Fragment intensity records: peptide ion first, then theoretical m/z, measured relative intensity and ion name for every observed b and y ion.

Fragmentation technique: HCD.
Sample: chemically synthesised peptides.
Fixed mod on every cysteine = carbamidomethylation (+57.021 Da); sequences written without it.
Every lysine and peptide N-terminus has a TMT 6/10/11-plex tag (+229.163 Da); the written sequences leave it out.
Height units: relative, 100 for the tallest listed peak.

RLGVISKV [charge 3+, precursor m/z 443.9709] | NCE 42
118.086 4 "y1"; 193.639 17 "b1++"; 278.692 24 "b3++";
328.226 11 "b4++"; 384.768 6 "b5++"; 428.284 6 "b6++";
475.344 36 "y2"; 556.377 15 "b3"; 562.376 100 "y3";
655.445 21 "b4"; 675.460 30 "y4"; 768.529 8 "b5";
831.550 5 "y6"; 855.561 12 "b6"; 944.634 8 "y7"

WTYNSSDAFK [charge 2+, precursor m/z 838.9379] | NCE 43
376.276 80 "y1"; 416.250 100 "b1"; 517.297 50 "b2";
523.344 33 "y2"; 594.381 50 "y3"; 680.361 15 "b3";
709.408 7 "y4"; 794.403 13 "b4"; 796.440 7 "y5";
881.435 4 "b5"; 883.472 5 "y6"; 968.468 2 "b6";
997.515 4 "y7"; 1083.495 13 "b7"; 1154.532 2 "b8";
1160.578 2 "y8"; 1261.626 2 "y9"

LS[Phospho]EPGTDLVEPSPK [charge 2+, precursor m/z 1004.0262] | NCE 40
343.254 34 "b1"; 376.276 27 "y1"; 473.328 100 "y2";
510.253 3 "b2"; 560.361 12 "y3"; 639.295 3 "b3";
657.413 55 "y4"; 786.456 7 "y5"; 885.524 3 "y6";
998.608 3 "y7"; 1009.444 3 "b7"; 1271.704 2 "y10";
1368.757 1 "y11"

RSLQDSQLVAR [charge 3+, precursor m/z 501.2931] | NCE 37
175.119 49 "y1"; 193.639 8 "b1++"; 237.155 9 "b2++";
246.156 16 "y2"; 293.697 3 "b3++"; 345.224 28 "y3";
357.727 11 "b4++"; 386.271 2 "b1"; 415.240 82 "b5++";
458.309 43 "y4"; 458.756 18 "b6++"; 473.303 2 "b2";
522.785 100 "b7++"; 579.327 48 "b8++"; 586.367 31 "y5";
628.862 14 "b9++"; 664.380 12 "b10++"; 673.399 85 "y6";
714.446 3 "b4"; 788.426 33 "y7"; 829.473 9 "b5";
916.485 17 "y8"; 1029.569 8 "y9"; 1044.564 17 "b7";
1116.601 9 "y10"; 1157.648 6 "b8"

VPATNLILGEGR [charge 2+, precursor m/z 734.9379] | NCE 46
175.119 45 "y1"; 232.140 83 "y2"; 329.239 100 "b1";
361.183 7 "y3"; 418.204 23 "y4"; 426.291 5 "b2";
531.289 32 "y5"; 598.376 14 "b4"; 644.373 20 "y6";
712.419 54 "b5"; 757.457 11 "y7"; 825.503 17 "b6";
871.500 11 "y8"; 938.587 3 "b7"; 972.547 10 "y9";
1043.584 9 "y10"; 1140.637 52 "y11"

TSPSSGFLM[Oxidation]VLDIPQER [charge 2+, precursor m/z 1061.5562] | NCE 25
175.119 10 "y1"; 331.218 10 "b1"; 418.250 19 "b2";
529.273 29 "y4"; 602.335 3 "b4"; 642.357 100 "y5";
689.367 3 "b5"; 746.388 2 "b6"; 757.384 5 "y6";
852.935 2 "y15++"; 870.468 5 "y7"; 893.457 3 "b7";
969.536 3 "y8"; 1006.541 3 "b8"; 1252.645 3 "b10";
1365.729 2 "b11"; 1480.755 17 "b12"; 1593.840 3 "b13";
1704.863 2 "y15"

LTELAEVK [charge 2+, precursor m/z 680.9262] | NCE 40
343.254 66 "b1"; 376.276 89 "y1"; 444.302 35 "b2";
475.344 60 "y2"; 573.345 100 "b3"; 604.387 38 "y3";
675.424 49 "y4"; 686.429 61 "b4"; 757.466 58 "b5";
788.508 31 "y5"; 886.508 77 "b6"; 917.551 18 "y6";
985.577 23 "b7"; 1018.598 37 "y7"

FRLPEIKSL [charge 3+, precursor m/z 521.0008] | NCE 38
132.102 15 "y1"; 219.134 38 "y2"; 267.173 91 "b2++";
323.716 8 "b3++"; 372.242 4 "b4++"; 377.239 15 "b1";
436.763 51 "b5++"; 458.289 17 "y6++"; 493.305 11 "b6++";
533.340 15 "b2"; 576.392 100 "y3"; 592.882 11 "y8++";
689.476 49 "y4"; 818.518 13 "y5"; 872.519 11 "b5";
915.571 32 "y6"; 985.603 8 "b6"; 1028.655 6 "y7"

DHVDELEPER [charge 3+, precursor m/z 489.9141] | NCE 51
175.119 36 "y1"; 241.632 11 "b2++"; 291.166 1 "b3++";
304.162 4 "y2"; 345.197 100 "b1"; 348.679 13 "b4++";
401.214 22 "y3"; 482.256 50 "b2"; 530.257 3 "y4";
581.324 2 "b3"; 643.341 2 "y5"; 696.351 6 "b4";
772.384 2 "y6"

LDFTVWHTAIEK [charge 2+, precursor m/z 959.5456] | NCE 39
343.254 54 "b1"; 376.276 100 "y1"; 458.281 70 "b2";
505.318 52 "y2"; 605.350 25 "b3"; 615.329 6 "b8++";
618.402 17 "y3"; 689.440 29 "y4"; 706.397 58 "b4";
707.390 11 "b10++"; 788.422 41 "y11++"; 790.487 37 "y5";
805.466 52 "b5"; 927.546 35 "y6"; 991.545 25 "b6";
1113.625 22 "y7"; 1128.604 10 "b7"; 1212.694 10 "y8";
1300.689 5 "b9"; 1413.773 5 "b10"; 1542.815 6 "b11"